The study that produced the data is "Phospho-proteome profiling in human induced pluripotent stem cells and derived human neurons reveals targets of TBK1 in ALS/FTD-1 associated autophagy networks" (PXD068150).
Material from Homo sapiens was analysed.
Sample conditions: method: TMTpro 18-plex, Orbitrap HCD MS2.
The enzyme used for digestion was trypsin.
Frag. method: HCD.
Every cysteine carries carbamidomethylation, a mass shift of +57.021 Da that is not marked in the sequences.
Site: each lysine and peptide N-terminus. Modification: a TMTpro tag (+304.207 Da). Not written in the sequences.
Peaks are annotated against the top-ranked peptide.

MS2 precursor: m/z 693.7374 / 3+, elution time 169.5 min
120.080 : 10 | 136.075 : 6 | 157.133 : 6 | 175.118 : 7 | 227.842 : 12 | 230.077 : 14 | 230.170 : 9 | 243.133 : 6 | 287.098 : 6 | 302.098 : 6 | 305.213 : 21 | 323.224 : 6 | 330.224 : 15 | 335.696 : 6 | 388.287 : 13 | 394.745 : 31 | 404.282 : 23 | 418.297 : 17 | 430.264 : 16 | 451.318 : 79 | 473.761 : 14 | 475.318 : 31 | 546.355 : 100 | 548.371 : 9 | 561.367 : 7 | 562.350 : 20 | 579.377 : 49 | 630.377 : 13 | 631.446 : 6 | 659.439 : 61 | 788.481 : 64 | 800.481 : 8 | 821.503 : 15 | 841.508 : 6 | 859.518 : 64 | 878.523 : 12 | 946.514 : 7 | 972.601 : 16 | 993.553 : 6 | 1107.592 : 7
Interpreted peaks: {"451.318": "y1 +K", "579.377": "y2 +Q", "821.503": "y4 +EL", "878.523": "y5 +G", "993.553": "y6 +D", "1107.592": "y7 +N", "404.282": "b1 +V", "475.318": "b2 +A", "546.355": "b3 +A", "659.439": "b4 +I", "788.481": "b5 +E", "859.518": "b6 +A", "972.601": "b7 +L", "561.367": "y2-H2O", "562.350": "y2-NH3", "841.508": "b6-H2O", "631.446": "a4", "230.077": "internal-ND", "243.133": "internal-IE", "287.098": "internal-NDG", "302.098": "internal-DGE", "305.213": "cleaved tag"}
Putative IDs:
  VAAIEALNDGELQK [99%]
Modifications: only the fixed ones; Formula: C79[13C]14H157N19[15N]4O29; Precursor error: +1.7 ppm; Intensity explained: 75%; Cleavages seen: 12 of 13; Neutral mass: 2078.190 Da; Order not fixed by the main ion series: E11-L12